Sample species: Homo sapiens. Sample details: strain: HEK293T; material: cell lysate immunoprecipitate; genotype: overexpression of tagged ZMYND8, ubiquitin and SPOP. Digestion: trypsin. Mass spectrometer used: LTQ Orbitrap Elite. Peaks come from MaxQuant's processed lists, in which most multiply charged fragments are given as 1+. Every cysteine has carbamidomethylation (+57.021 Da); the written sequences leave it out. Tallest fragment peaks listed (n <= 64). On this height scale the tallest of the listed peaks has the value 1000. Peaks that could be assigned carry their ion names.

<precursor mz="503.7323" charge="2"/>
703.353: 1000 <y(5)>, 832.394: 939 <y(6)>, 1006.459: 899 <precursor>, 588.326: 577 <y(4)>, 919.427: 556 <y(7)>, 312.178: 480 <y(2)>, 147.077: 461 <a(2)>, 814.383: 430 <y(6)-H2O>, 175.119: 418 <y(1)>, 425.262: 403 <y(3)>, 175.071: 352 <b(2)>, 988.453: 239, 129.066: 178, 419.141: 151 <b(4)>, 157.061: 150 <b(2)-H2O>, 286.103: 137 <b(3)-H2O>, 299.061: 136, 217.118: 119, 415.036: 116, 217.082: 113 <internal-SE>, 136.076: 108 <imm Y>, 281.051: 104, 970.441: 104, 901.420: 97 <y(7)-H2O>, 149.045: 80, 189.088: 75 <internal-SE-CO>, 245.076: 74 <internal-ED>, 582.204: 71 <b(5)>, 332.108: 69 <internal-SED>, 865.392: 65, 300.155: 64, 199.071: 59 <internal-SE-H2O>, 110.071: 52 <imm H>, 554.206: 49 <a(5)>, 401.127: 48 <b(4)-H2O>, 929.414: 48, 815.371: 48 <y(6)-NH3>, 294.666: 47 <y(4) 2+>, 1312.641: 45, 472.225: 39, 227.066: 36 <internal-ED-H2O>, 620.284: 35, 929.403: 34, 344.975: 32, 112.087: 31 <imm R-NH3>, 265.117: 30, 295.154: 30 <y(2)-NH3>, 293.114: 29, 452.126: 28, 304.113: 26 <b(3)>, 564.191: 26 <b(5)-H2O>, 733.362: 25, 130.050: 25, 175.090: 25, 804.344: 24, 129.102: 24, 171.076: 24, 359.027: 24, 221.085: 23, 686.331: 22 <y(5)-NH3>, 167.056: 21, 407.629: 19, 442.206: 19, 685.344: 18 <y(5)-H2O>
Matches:
1) SSEDYIHR [confident, 99%]
PTMs: none | Chemical formula: C42H63N13O16 | Monoisotopic mass: 1005.4516 Da | Share of listed intensity explained: 82% | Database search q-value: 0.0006 | Taxon: Homo sapiens | Peptide ends: one end was not made by the enzyme | Order not shown by the fragments: none